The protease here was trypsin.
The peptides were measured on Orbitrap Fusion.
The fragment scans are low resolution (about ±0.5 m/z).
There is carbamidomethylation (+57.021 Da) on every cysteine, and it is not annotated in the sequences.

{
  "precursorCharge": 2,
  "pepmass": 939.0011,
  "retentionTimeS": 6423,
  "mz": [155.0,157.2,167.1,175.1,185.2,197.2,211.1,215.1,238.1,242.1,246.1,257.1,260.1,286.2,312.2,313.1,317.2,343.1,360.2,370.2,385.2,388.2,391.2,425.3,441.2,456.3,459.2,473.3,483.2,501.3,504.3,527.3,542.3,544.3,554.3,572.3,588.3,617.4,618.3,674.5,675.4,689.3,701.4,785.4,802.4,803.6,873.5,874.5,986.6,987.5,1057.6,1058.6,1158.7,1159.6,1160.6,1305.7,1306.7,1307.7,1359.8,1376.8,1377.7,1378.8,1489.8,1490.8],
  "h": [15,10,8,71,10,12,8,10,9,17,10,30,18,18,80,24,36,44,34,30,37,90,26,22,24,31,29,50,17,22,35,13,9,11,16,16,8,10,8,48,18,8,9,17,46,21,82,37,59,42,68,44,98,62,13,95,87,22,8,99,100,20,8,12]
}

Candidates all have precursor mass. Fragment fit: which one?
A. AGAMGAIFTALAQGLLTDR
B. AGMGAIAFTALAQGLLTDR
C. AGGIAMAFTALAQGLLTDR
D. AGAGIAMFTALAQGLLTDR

B. Matched b and y ions per candidate: 16 for A, 19 for B, 17 for C and 16 for D.

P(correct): 0.99
Peak annotations: 175.1 = y1 | 391.2 = y3 | 504.3 = y4 | 617.4 = y5 | 674.5 = y6 | 802.4 = y7 | 873.5 = y8 | 986.6 = y9 | 1057.6 = y10 | 1158.7 = y11 | 1305.7 = y12 | 1376.8 = y13 | 1489.8 = y14 | 260.1 = b3 | 317.2 = b4 | 388.2 = b5 | 501.3 = b6 | 572.3 = b7 | 157.2 = y1-H2O | 785.4 = y7-NH3 | 1359.8 = y13-NH3 | 242.1 = b3-H2O | 370.2 = b5-H2O | 483.2 = b6-H2O | 554.3 = b7-H2O | 701.4 = b8-H2O | 360.2 = a5 | 473.3 = a6 | 544.3 = a7 | 675.4 = y6 M+1 | 803.6 = y7 M+1 | 874.5 = y8 M+1 | 987.5 = y9 M+1 | 1058.6 = y10 M+1 | 1159.6 = y11 M+1 | 1306.7 = y12 M+1 | 1377.7 = y13 M+1